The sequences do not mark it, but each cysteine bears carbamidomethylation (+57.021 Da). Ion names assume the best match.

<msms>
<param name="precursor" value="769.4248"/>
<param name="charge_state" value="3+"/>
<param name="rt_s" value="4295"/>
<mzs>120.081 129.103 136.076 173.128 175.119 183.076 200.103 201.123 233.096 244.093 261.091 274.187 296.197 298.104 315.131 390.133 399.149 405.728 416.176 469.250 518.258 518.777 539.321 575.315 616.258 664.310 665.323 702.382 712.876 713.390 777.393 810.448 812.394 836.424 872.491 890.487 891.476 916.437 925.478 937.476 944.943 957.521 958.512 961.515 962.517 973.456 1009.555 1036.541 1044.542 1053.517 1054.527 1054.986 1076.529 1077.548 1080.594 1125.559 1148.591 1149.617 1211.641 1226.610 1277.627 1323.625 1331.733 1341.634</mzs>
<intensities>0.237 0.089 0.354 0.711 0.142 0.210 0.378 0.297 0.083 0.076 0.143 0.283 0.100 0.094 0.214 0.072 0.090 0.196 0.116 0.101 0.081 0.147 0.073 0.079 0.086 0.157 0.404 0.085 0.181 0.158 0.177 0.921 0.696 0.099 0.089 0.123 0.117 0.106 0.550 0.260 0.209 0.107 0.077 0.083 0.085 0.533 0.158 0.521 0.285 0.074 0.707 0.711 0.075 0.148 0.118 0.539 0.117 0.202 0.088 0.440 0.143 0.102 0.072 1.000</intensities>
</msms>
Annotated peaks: [(175.12, "y1"), (713.39, "y7"), (810.45, "y8"), (405.73, "y8++"), (957.52, "y9"), (1044.54, "y10"), (201.12, "b2"), (937.48, "b9"), (469.25, "b9++"), (1036.54, "b10"), (518.78, "b10++"), (1149.62, "b11"), (575.32, "b11++"), (961.52, "b19++"), (891.48, "y17-NH3++"), (1009.56, "y19-NH3++"), (1331.73, "b13-H2O"), (173.13, "a2"), (120.08, "imm F")]
Candidate: VTAHVVSNEVIISFPSGSPPLR
Estimated confidence: 90%
Monoisotopic mass: 2305.2430 Da | Intensity explained: 32% | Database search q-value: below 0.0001 | From protein: Endoglin (Eng, Q63961) | Protein's organism: Mus musculus | Precursor neutral mass: 2305.253 Da | Order not fixed by the main ion series: V1-T2, A3-E9, S16-P19, P20-L21

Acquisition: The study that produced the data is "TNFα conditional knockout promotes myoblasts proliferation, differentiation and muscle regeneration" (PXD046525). Source species: Mus musculus. Recorded for this sample: material: primary myoblasts; genotype: floxed control (Tnf flox); time: 2 days differentiation; extract: cytoplasmic protein fraction. Enzyme: trypsin. Fragmentation by HCD; spectra measured on Orbitrap Exploris 480.